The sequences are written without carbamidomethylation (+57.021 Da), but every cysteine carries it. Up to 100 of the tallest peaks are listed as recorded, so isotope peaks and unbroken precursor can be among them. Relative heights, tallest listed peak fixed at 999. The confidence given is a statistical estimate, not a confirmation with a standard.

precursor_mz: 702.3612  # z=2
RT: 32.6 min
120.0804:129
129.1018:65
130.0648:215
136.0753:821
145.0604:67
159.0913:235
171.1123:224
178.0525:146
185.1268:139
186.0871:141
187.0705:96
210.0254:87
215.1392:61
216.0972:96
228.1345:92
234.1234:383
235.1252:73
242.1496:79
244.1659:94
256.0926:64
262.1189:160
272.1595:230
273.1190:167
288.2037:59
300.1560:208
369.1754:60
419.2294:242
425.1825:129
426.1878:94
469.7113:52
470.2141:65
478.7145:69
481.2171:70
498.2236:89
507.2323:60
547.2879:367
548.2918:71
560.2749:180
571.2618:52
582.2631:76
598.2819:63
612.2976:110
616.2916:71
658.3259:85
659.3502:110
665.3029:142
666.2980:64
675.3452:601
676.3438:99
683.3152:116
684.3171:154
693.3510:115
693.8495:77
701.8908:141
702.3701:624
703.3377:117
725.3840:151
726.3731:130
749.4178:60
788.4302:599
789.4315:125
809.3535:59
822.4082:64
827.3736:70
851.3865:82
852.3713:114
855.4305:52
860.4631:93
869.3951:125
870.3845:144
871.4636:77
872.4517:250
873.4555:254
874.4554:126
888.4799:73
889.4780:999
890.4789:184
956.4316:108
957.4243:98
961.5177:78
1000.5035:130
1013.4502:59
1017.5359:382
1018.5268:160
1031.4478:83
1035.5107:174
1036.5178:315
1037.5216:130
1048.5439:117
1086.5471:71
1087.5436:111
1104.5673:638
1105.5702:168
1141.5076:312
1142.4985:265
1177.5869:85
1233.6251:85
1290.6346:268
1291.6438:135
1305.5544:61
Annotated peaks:
y1+ 185.1268
y2+ 272.1595
y3+ 419.2294
y4+ 547.2879
y5+ 675.3452
y6+ 788.4302
y7+ 889.4780
y8+ 1017.5359
y9+ 1104.5673
y11+ 1290.6346
b2+ 171.1123
b3+ 300.1560
b6+ 616.2916
y5-NH3+ 658.3259
y7-H2O+ 871.4636
y7-NH3+ 872.4517
y8-NH3+ 1000.5035
y9-NH3+ 1087.5436
b4-H2O+ 369.1754
b5-NH3+ 498.2236
b6-H2O+ 598.2819
precursor-H2O++ 693.3510
GE internal 187.0705
TL internal 215.1392
SQ internal 216.0972
LQ internal 242.1496
F immonium 120.0804
y4+ isotope 548.2918
y5+ isotope 676.3438
precursor-H2O++ isotope 693.8495
y6+ isotope 789.4315
y7-NH3+ isotope 873.4555
y7-NH3+ 2nd isotope 874.4554
y7+ isotope 890.4789
y9+ isotope 1105.5702
y11+ isotope 1291.6438
Candidates, best first:
- LGESQTLQQFSR(+10): very strong
PTMs: a heavy SILAC label on R12
Monoisotopic mass: 1402.7080 Da
Mass error: -0.1 ppm
Explained intensity: 47%
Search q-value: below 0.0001
From protein: Spectrin alpha chain, non-erythrocytic 1 (SPTAN1, Q13813)
Measured neutral mass: 1402.708 Da
Order not shown by the fragments: none

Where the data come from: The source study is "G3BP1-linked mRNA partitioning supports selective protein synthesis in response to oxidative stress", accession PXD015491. The sample was obtained from Homo sapiens. The study asks how the stress granule nucleator G3BP1 partitions mRNAs and proteins under arsenite-induced oxidative stress in prostate cancer PC-3 cells. For proteomics, APEX proximity labelling compared heavy SILAC cells expressing APEX-G3BP1 with light SILAC cells expressing empty APEX vector, with or without arsenite. Biotinylated proteins were pulled down with streptavidin and the light and heavy samples were mixed per run. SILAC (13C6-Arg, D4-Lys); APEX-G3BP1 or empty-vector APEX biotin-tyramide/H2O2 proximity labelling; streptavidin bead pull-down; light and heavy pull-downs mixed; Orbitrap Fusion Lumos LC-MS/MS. Sample details: strain: PC-3; material: cells; extract: streptavidin pull-down of APEX-biotinylated proteins; silac mix: light empty-vector APEX control and heavy APEX-G3BP1. Digest: trypsin. Instrument and fragmentation method: Orbitrap Fusion Lumos, HCD.